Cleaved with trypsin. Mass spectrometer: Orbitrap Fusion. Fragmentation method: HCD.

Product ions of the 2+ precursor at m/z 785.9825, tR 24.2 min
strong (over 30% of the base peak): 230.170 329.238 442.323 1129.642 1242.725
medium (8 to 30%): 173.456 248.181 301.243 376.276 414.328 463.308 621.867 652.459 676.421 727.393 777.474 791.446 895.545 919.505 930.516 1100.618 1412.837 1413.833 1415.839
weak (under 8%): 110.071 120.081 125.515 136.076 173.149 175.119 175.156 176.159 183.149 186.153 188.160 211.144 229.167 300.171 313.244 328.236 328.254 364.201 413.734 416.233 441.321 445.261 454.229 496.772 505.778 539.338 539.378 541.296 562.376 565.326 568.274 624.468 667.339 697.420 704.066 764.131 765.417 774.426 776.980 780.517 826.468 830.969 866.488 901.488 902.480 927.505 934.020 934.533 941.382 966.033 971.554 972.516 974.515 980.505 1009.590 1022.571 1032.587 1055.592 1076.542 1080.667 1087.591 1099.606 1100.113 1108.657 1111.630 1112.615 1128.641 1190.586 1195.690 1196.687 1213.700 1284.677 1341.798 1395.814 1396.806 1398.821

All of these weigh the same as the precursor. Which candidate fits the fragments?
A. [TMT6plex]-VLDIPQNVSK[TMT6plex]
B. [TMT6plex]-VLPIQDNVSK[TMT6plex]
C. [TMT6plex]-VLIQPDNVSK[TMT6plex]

Choice B, [TMT6plex]-VLPIQDNVSK[TMT6plex]. The number of matched b and y ions is 14 for A, 20 for B and 16 for C.

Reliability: confident
Annotated peaks: 376.276 y(1); 463.308 y(2); 562.376 y(3); 676.421 y(4); 791.446 y(5); 919.505 y(6); 1032.587 y(7); 1129.642 y(8); 565.326 y(8)++; 1242.725 y(9); 621.867 y(9)++; 329.238 b(1); 442.323 b(2); 539.378 b(3); 652.459 b(4); 780.517 b(5); 895.545 b(6); 1009.590 b(7); 1108.657 b(8); 1195.690 b(9); 774.426 y(5)-NH3; 901.488 y(6)-H2O; 902.480 y(6)-NH3; 1111.630 y(8)-H2O; 1112.615 y(8)-NH3; 301.243 a(1); 414.328 a(2); 624.468 a(4); 1080.667 a(8); 776.980 parent-H2O++; 777.474 parent-NH3++; 183.149 int. LP-CO; 211.144 int. LP; 454.229 int. PIQD; 568.274 int. PIQDN; 667.339 int. PIQDNV; 230.170 whole tag; 1196.687 b(9) 13C
Another precursor seems to contribute: [TMT6plex]-SAGPGQVTTALAGAAIK[TMT6plex]NPGENESSK[TMT6plex] (4+), giving 445.261 b(3); 727.393 b(6); 826.468 b(7); 927.505 b(8); 1076.542 y(8); 1190.586 y(9)